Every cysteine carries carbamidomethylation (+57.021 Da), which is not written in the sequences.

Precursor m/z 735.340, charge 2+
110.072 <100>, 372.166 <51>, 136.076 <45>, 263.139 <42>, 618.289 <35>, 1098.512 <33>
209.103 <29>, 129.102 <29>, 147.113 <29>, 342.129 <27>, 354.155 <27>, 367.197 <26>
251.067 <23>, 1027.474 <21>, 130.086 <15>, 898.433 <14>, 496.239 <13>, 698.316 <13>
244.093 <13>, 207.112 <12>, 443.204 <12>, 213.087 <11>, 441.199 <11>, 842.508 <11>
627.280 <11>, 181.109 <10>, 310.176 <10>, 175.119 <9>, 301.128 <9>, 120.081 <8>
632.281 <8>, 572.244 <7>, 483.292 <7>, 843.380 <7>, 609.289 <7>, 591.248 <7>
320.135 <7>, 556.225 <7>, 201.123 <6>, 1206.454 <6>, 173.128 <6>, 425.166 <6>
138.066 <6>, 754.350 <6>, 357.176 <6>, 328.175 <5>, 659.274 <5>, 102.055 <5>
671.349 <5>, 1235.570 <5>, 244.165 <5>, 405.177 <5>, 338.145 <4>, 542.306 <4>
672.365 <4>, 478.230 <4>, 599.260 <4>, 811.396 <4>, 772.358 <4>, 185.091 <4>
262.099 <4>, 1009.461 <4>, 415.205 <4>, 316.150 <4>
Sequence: AYHAESIAMEGYK
Conf.: confident
Modified residues: none; Calculated monoisotopic mass: 1468.6657 Da; Explained intensity: 71%; Backbone bonds with an ion: 11 of 12; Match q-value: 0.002; Neutral mass: 1468.665 Da
Peak annotations: imm. E = 102.055, imm. H = 110.072, y1-H2O = 129.102, y1-NH3 = 130.086, imm. Y = 136.076, y1 = 147.113, internal SI-CO = 173.128, internal HA-CO = 181.109, internal SI = 201.123, a2 = 207.112, internal HA = 209.103, internal YH = 301.128, y2 = 310.176, internal HAE-H2O = 320.135, internal HAE = 338.145, b3-H2O = 354.155, y3 = 367.197, b3 = 372.166, a4 = 415.205, b4 = 443.204, y4-H2O = 478.230, y4 = 496.239, b5 = 572.244, y11-H2O++ = 609.289, y11++ = 618.289, y5 = 627.280, b6 = 659.274, y6 = 698.316, b7-H2O = 754.350, b7 = 772.358, y7 = 811.396, y8 = 898.433, y9-H2O = 1009.461, y9 = 1027.474, y10 = 1098.512, y11 = 1235.570

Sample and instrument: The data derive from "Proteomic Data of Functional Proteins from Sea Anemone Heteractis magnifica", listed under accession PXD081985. Proteins of the sea anemone Heteractis magnifica tentacle and column were profiled by integrating transcriptome and shotgun proteomics to catalogue venom and functional protein families. This deposit holds tissue proteome runs; the tissues were compared descriptively. Sample conditions: organism: Heteractis magnifica; material: tentacle tissue. Protease used: trypsin. MS instrument: Q Exactive | fragmentation: HCD.